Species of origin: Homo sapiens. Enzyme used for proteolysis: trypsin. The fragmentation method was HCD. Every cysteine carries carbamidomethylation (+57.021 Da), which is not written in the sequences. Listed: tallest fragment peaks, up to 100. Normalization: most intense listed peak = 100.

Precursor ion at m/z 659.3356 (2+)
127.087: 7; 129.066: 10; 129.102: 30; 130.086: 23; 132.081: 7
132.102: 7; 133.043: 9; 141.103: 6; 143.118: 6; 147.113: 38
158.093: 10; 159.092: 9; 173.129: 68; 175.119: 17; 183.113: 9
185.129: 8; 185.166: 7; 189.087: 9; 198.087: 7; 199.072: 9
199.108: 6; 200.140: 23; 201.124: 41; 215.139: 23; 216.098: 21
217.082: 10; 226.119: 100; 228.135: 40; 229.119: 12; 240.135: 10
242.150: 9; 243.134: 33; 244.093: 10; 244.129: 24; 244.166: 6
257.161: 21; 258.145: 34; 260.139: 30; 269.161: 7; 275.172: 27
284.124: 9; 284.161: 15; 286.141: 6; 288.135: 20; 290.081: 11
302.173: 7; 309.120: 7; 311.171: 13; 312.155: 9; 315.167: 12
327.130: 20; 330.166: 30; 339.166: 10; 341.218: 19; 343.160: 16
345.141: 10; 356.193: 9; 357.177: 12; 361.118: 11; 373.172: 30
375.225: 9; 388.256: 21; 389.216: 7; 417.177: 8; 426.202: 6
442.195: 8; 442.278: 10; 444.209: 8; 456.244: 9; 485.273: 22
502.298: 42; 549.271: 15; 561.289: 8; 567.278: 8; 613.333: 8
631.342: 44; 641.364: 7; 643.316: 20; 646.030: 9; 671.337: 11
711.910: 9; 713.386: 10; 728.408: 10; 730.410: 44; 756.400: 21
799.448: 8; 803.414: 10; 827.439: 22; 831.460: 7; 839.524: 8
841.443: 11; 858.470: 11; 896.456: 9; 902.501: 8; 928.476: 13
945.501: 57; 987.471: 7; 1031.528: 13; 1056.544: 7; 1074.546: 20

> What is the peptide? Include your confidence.
(carb)-SLESQVENLQK
Certainty: 99%
Next best: none

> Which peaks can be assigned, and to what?
129.10 y1-18; 130.09 y1-17; 147.11 y1; 226.12 b2-18; 244.13 b2; 257.16 y2-18; 258.15 y2-17; 275.17 y2; 312.16 LES-18 internal; 315.17 SQV internal; 327.13 ESQ-18 internal; 330.17 LES internal; 339.17 QVE-18 internal; 343.16 VEN internal; 345.14 ESQ internal; 356.19 NLQ internal; 357.18 QVE internal; 373.17 b3; 388.26 y3; 442.20 b4-18; 444.21 ESQV internal; 456.24 VENL internal; 485.27 y4-17; 502.30 y4; 613.33 y5-18; 631.34 y5; 713.39 y6-17; 730.41 y6; 841.44 y7-17; 858.47 y7; 928.48 y8-17; 945.50 y8; 1074.55 y9